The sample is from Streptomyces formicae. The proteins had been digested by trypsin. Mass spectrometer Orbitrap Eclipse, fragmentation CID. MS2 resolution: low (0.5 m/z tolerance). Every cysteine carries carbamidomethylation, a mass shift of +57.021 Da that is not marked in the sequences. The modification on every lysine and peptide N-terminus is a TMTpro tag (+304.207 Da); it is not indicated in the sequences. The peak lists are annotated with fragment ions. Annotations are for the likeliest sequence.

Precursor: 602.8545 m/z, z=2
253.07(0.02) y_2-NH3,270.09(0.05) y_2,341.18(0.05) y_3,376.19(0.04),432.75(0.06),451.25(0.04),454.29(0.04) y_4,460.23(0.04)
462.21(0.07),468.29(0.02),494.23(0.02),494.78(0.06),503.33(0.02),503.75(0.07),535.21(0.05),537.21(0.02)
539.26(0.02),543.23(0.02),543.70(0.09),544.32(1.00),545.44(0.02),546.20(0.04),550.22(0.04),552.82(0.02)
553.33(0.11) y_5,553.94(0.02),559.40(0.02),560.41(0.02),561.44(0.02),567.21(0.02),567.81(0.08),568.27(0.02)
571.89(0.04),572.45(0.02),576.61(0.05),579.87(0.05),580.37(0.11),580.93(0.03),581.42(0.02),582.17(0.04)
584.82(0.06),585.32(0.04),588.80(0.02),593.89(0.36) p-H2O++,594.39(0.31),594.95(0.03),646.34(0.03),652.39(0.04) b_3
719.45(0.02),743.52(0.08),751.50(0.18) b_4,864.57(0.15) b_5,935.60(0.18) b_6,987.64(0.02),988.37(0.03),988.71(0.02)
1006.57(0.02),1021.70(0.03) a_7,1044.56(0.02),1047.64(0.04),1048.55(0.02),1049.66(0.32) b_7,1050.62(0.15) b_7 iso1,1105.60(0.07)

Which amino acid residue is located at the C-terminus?
Residue: histidine (H).

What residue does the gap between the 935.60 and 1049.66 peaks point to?
The match is asparagine (N): gap 114.06, residue mass 114.04.

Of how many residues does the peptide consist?
8 residues.

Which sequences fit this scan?
TVFVIANH
P(correct): 0.99

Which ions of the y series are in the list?
y2, y3, y4 and y5.

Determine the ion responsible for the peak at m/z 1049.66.
m/z 1049.66 corresponds to b_7, i.e. the first 7 residues (TVFVIAN), charge 1+.